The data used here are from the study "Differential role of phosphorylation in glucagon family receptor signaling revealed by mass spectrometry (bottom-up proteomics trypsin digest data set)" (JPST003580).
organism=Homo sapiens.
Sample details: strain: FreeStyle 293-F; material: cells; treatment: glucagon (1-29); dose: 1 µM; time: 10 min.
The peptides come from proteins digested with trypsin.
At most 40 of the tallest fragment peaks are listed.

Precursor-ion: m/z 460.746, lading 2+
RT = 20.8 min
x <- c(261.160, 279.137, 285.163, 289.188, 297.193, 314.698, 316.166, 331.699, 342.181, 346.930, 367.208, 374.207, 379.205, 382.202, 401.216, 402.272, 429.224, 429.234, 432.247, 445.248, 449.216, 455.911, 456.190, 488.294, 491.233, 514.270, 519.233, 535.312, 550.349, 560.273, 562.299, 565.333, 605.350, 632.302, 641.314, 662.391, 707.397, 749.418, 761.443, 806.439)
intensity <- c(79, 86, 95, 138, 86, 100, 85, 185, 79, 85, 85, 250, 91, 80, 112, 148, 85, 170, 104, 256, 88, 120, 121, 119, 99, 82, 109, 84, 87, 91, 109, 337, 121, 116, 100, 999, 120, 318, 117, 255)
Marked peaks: 289.188 y(3) +AAK; 402.272 y(4) +I; 565.333 y(5) +Y; 662.391 y(6) +P; 331.699 y(6)++; 749.418 y(7) +S; 806.439 y(8) +G; 632.302 b(6); 374.207 int(PYI); 445.248 int(PYIA)
Candidate sequences:
1. (cam)-GGSPYIAAK (very likely)
Mods: carbamidomethylation on the N-terminus
Chemical formula: C41H65N11O13
Calculated mass: 919.4763 Da
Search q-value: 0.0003
From protein: Mitochondrial import inner membrane translocase subunit TIM14 (DNAJC19, Q96DA6)
Residues: 94-102
Species: Homo sapiens
Measured neutral mass: 919.477 Da
Residues whose order the peaks leave open: A7-K9